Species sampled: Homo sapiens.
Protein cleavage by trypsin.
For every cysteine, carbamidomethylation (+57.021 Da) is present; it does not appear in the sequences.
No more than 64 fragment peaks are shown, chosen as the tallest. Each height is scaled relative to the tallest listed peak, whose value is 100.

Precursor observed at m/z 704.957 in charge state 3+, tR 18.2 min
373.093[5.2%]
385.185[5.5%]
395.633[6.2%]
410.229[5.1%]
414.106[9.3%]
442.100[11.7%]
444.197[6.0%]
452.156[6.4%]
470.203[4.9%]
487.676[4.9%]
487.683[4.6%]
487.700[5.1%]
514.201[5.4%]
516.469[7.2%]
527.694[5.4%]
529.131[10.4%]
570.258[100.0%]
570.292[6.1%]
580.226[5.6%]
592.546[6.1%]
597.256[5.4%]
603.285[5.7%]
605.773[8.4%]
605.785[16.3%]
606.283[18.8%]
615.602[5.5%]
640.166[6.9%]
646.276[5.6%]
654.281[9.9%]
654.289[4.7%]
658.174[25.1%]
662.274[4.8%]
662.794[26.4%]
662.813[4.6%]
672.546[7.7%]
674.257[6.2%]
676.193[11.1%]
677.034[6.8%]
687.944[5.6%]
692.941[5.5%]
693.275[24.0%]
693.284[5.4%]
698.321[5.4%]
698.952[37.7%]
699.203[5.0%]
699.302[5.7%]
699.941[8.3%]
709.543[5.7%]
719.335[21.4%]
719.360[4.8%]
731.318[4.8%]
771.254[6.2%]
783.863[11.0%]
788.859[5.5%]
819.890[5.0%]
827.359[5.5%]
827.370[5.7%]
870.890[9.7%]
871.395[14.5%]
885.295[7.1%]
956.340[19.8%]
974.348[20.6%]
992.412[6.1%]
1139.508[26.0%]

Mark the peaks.
ion	m/z
b3-H2O	442.10
b4-H2O	529.13
y10²⁺	570.26
y11-NH3²⁺	597.26
y11²⁺	605.77
y12-NH3²⁺	654.28
b5-H2O	658.17
y12²⁺	662.79
b5	676.19
y6	698.32
prec-H2O³⁺	698.95
y13²⁺	719.34
b6-H2O	771.25
y14²⁺	783.86
y7	827.36
y15²⁺	827.37
y16²⁺	870.89
y16²⁺ 13C	871.40
b7-H2O	885.30
b8-H2O	956.34
b8	974.35
y17²⁺	992.41
y10	1139.51

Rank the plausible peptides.
EY[Phospho]SSELNAPSQESDSHPR - 99%

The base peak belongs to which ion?
The ion y10²⁺ gives the peak at m/z 570.258; it corresponds to the last 10 residues (PSQESDSHPR), charge 2+.

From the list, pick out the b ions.
b5 and b8.

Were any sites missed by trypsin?
No missed cleavages.

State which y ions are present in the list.
y6, y7, y10, y11, y12, y13, y14, y15, y16 and y17.